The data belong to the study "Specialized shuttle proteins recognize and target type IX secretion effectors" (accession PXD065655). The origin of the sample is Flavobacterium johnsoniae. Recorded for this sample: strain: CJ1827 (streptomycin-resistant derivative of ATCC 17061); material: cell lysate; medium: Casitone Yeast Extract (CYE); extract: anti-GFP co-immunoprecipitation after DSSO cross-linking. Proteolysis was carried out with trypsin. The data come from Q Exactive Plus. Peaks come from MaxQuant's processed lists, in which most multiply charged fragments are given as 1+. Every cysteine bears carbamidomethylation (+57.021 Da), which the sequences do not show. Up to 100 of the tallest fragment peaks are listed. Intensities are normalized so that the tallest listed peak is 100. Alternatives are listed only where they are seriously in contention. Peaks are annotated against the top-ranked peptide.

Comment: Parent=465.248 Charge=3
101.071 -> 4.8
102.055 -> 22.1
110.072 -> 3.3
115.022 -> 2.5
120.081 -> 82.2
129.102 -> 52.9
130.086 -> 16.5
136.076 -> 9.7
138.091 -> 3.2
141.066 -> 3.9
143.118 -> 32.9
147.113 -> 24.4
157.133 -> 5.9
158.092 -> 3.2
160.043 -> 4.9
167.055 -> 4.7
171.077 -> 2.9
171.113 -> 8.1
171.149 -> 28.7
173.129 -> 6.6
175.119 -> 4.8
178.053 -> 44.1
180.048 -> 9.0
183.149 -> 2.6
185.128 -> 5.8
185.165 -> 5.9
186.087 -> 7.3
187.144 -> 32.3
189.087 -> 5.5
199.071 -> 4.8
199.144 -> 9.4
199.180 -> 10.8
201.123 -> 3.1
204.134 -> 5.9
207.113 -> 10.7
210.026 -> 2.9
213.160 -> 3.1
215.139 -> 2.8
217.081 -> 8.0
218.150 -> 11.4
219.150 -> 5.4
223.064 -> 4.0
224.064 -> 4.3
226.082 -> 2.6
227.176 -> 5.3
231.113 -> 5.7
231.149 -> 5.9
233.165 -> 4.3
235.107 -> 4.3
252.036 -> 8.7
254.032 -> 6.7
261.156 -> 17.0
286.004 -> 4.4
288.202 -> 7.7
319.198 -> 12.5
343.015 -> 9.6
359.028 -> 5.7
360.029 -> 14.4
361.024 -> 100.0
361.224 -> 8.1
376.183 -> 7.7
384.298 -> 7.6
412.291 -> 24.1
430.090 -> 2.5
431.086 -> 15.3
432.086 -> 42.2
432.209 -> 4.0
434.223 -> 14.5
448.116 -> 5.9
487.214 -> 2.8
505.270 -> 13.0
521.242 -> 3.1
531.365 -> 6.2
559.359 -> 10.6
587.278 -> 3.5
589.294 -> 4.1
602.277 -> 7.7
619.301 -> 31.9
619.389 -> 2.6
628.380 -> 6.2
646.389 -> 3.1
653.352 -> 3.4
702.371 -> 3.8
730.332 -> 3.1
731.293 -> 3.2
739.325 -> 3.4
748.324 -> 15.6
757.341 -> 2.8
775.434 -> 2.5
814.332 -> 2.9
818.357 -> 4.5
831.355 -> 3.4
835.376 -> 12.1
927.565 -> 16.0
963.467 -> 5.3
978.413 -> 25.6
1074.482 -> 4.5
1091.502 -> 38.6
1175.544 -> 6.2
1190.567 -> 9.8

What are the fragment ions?
m/z 147.113: y1 +K
m/z 218.150: y2 +A
m/z 319.198: y3 +T
m/z 434.223: y4 +D
m/z 619.301: y6 +NA
m/z 835.376: y8 +SE
m/z 412.291: b4
m/z 559.359: b5 +F
m/z 646.389: b6 +S
m/z 775.434: b7 +E
m/z 129.102: y1-H2O
m/z 130.086: y1-NH3
m/z 201.123: y2-NH3
m/z 602.277: y6-NH3
m/z 730.332: y7-H2O
m/z 818.357: y8-NH3
m/z 628.380: b6-H2O
m/z 384.298: a4
m/z 531.365: a5
m/z 102.055: imm. E
m/z 120.081: imm. F

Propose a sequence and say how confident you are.
KIAVFSENADTAK
Estimated confidence: secure

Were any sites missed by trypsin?
missed=1; after K1.

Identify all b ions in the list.
b4, b5, b6 and b7.

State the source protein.
DUF4198 domain-containing protein (BKM63_12405, A0A1J7CID8), residues 145 to 157 (not unique: other genes encoding it, 1).

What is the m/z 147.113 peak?
Assignment for m/z 147.113: y1, i.e. the last residue (K), charge 1+.